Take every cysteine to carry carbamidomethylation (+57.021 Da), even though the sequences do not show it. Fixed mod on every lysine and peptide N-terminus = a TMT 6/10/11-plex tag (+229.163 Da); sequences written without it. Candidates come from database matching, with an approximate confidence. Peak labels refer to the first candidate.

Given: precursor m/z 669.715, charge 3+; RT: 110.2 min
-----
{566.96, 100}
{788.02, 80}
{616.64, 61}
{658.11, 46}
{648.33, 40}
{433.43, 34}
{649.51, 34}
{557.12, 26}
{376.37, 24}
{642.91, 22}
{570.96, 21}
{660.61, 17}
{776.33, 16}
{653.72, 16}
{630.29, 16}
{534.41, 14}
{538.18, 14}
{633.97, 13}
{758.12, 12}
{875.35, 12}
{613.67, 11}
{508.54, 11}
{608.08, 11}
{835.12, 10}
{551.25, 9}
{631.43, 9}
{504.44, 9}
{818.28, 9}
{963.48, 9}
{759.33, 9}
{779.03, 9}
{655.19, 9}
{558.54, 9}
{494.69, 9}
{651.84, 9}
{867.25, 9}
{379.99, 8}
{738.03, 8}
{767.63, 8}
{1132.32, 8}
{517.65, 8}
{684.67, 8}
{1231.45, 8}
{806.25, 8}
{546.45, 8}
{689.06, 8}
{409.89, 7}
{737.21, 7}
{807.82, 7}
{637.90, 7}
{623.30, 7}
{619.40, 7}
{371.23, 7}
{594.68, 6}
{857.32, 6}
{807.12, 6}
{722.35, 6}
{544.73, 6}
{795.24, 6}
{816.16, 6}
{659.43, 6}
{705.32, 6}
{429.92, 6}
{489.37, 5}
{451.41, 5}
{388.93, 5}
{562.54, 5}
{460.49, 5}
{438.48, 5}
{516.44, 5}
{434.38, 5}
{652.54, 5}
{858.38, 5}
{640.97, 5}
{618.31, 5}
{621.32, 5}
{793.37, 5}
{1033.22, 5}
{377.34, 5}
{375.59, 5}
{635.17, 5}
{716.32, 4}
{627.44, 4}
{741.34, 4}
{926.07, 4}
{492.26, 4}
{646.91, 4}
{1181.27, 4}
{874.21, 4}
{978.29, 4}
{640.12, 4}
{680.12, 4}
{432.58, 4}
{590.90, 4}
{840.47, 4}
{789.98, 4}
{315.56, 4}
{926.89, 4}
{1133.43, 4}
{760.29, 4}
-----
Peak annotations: y1 +K = 376.37, y2 +G = 433.43, y3 +T = 534.41, y4 +N = 648.33, y5 +Q = 776.33, y6 +V = 875.35, y8²⁺ +NV = 544.73, y10²⁺ +IT = 651.84, b5 = 705.32, b6 +I = 818.28, b8²⁺ +TN = 517.65, b9²⁺ +V = 566.96, b10 +V = 1231.45, b10²⁺ = 616.64, y4-H2O = 630.29, y1 M+1 = 377.34, y2 M+1 = 434.38
Candidate sequences:
* GM(ox)LSAITNVVQNTGK | confident, 99%
PTMs: oxidation on M2
Elemental formula: C80[13C]8H153N21[15N]2O27S
Calculated monoisotopic mass: 2006.1236 Da
Cleavages seen: 10 of 14
Protein's organism: Homo sapiens

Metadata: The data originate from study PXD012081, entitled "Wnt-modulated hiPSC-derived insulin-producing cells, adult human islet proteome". Organism: Homo sapiens. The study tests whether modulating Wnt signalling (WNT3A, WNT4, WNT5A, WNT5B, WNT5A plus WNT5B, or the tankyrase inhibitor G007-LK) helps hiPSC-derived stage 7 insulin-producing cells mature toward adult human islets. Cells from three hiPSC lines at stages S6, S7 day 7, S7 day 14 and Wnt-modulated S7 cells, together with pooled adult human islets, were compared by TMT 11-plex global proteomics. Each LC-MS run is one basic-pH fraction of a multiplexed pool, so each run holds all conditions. Digestion protease: trypsin. Instrument: Orbitrap Fusion; fragmentation: CID. Fragment masses are of low resolution, good to about 0.5 m/z.